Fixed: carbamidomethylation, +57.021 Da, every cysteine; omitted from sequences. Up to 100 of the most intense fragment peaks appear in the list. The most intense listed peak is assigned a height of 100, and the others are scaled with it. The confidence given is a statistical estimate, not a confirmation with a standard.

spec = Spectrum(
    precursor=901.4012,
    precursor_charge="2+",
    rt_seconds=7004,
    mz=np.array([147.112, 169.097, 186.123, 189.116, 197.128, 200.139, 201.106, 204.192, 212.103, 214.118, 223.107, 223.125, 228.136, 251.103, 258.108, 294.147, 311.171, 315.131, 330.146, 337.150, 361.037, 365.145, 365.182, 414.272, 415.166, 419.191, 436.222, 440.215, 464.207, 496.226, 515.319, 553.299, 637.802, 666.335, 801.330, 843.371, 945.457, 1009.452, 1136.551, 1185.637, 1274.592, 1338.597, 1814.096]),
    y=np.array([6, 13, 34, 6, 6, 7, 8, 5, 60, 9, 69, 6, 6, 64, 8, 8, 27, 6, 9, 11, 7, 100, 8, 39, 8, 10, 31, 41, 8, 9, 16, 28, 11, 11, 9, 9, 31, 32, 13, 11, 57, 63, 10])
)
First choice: SYNVPMTPMDAVAMM(ox)K (confidence 85%); else SYNVPMTPMDAVAM(ox)MK (confidence 15%)
The site of the modification is ambiguous.
Modified residues: oxidation on M15
Chemical formula: C76H124N18O24S4
Calculated monoisotopic mass: 1800.7919 Da
From protein: HD family phosphohydrolase (B9G79_07580, A0A1Z3N7M0)
Measured neutral mass: 1800.788 Da
Order taken from the database: S1-Y2, P5-T7, P8-D10, A11-V12, A13-M14
Fragment assignments, taking the likeliest candidate:
  147.112 y1
  186.123 internal NV-CO
  197.128 internal VP
  214.118 internal NV
  223.107 a2
  251.103 b2
  294.147 y2
  311.171 internal NVP
  330.146 internal PMT
  337.150 a3
  365.145 b3
  415.166 internal PMDA
  436.222 a4
  464.207 b4
  496.226 y4
  666.335 y6
  945.457 y9-CH4SO
  1009.452 y9
  1274.592 y12-CH4SO
  1338.597 y12

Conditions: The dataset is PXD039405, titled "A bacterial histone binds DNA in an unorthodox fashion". Recorded for this sample: organism: Bdellovibrio bacteriovorus; material: cells; extract: whole cell extract; method: Q Exactive, HCD, 120 min gradient. Digest: trypsin. Fragmented by HCD.